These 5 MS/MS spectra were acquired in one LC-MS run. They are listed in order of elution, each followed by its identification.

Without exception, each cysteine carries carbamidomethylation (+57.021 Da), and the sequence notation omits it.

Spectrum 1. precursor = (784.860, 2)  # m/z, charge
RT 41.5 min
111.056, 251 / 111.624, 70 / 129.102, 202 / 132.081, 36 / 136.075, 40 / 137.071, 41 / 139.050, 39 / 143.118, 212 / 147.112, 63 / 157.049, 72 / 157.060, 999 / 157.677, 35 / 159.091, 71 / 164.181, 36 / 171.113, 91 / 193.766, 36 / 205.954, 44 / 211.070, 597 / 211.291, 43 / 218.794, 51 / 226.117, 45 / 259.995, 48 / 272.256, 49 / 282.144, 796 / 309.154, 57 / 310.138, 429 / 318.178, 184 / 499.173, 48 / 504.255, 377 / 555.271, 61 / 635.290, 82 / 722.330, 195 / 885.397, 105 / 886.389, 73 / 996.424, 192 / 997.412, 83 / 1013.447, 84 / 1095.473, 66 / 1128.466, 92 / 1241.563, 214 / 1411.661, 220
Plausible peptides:
- [+42.0106]-DAVLDQYSMWGNK (90%)
Modifications: acetylation on the N-terminus
Elemental formula: C69H101N17O23S
Observed mass: 1567.705 Da
Order not shown by the fragments: A2-V3, G11-N12
Assignments:
y1-H2O 129.102
immonium Y 136.075
internal AV-CO 143.118
y1 147.112
immonium W 159.091
internal AV 171.113
b2-H2O 211.070
b3-H2O 310.138
y3 318.178
y4 504.255
y5 635.290
y6 722.330
y7 885.397
y8-NH3 996.424
y8 1013.447
y9 1128.466
y10 1241.563
y12 1411.661

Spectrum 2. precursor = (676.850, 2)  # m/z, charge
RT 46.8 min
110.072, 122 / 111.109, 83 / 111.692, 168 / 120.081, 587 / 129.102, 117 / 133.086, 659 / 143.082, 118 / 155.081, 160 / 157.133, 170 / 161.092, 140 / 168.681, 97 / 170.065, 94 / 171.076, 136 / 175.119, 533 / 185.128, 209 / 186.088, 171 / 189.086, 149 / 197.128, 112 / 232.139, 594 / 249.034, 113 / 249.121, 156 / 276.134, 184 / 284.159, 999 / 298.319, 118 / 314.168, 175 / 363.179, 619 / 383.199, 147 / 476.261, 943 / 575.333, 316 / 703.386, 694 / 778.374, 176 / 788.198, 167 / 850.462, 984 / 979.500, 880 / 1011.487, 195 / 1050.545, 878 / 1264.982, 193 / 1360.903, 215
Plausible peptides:
- STLAEFQVIMGR at M+1 (90%)
Modifications: none
Elemental formula: C59H98N16O18S
Observed mass: 1351.685 Da (M+1 peak)
Order not shown by the fragments: S1-T2
Assignments:
immonium F 120.081
internal LA-CO 157.133
a2 161.092
b2-H2O 171.076
y1 175.119
internal LA 185.128
b2 189.086
y2 232.139
internal FQ 276.134
b3-H2O 284.159
internal LAE 314.168
y3 363.179
y4 476.261
y5 575.333
y6 703.386
y7 850.462
y8 979.500
y9 1050.545

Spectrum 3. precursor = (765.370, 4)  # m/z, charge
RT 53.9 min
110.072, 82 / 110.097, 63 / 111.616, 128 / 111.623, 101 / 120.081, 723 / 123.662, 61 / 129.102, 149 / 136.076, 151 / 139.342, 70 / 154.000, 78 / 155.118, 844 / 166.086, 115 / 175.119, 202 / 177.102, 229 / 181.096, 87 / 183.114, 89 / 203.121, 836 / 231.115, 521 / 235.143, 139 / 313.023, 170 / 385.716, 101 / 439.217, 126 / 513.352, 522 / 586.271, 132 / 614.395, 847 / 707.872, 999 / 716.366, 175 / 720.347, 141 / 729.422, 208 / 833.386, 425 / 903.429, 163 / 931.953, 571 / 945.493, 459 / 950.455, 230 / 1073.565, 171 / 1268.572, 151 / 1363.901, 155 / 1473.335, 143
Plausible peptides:
- VMYVEGTAVVM[+15.9949]GFEDPMLQTDDTPIKR (90%)
Modifications: oxidation on M11
Elemental formula: C133H212N32O44S3
Observed mass: 3057.451 Da
Order not shown by the fragments: V1-M2, Y3-V9, V10-M11, F13-D15, P16-L18, T20-D21, P24-K26
Assignments:
immonium F 120.081
immonium Y 136.076
y1 175.119
a2 203.121
b2 231.115
y4 513.352
y5 614.395
y12^2 707.872
y6 729.422
b8-H2O 833.386
y15^2 903.429
y16^2 931.953
y8 945.493
b9 950.455
y9 1073.565

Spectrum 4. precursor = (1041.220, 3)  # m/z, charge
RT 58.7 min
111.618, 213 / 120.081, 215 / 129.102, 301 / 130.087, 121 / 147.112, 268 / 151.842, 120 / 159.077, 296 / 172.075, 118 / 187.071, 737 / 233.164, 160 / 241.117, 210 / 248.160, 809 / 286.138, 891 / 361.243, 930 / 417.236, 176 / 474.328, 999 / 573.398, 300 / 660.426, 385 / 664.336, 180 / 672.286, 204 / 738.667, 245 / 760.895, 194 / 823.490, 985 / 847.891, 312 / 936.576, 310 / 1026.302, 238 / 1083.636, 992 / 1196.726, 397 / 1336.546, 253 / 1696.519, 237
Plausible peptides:
- DAVLDQYSMWGNKFGVLLFLYSVLLTK at M+1 (90%)
Modifications: none
Elemental formula: C149H226N32O39S
Observed mass: 3120.638 Da (M+1 peak)
Order not shown by the fragments: D1-A2, L4-L17
Assignments:
immonium F 120.081
y1-H2O 129.102
y1-NH3 130.087
y1 147.112
a2 159.077
b2 187.071
y2 248.160
b3 286.138
y3 361.243
y4 474.328
y5 573.398
y6 660.426
y7 823.490
y8 936.576
y9 1083.636
y10 1196.726

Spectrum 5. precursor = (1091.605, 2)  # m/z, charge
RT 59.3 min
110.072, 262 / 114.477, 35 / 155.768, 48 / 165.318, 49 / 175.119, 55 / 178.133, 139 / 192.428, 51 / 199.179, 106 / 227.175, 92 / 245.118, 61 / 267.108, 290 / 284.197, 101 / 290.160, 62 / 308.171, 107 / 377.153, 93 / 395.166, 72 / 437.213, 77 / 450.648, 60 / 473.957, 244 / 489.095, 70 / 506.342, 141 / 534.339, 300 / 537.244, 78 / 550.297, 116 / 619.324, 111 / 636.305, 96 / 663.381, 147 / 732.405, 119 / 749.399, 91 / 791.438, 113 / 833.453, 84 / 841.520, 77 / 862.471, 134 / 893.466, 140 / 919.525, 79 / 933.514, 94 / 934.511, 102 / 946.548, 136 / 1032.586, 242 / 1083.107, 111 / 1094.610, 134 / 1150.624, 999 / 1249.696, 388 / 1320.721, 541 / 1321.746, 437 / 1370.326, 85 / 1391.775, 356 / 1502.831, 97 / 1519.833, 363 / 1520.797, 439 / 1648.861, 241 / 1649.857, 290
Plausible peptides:
- LLGIHEQAAVGFLTLMEALR (99%)
Modifications: none
Elemental formula: C99H164N26O27S
Observed mass: 2181.195 Da
Order not shown by the fragments: G11-F12, M16-L19
Assignments:
immonium H 110.072
y1 175.119
a2 199.179
b2 227.175
internal HE 267.108
b3 284.197
internal GIH 308.171
internal HEQ 395.166
internal GIHE 437.213
a5 506.342
b5 534.339
y5 619.324
b6 663.381
y6 732.405
b7 791.438
y7 833.453
b8 862.471
y16^2 893.466
b9 933.514
b9 iso1 934.511
y8 946.548
b10 1032.586
y10 1150.624
y11 1249.696
y12 1320.721
y13 1391.775
y14 1519.833
y15 1648.861
y15 iso1 1649.857

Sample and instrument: The biological material was derived from Homo sapiens. The digest was prepared with trypsin. Fragmentation used: HCD.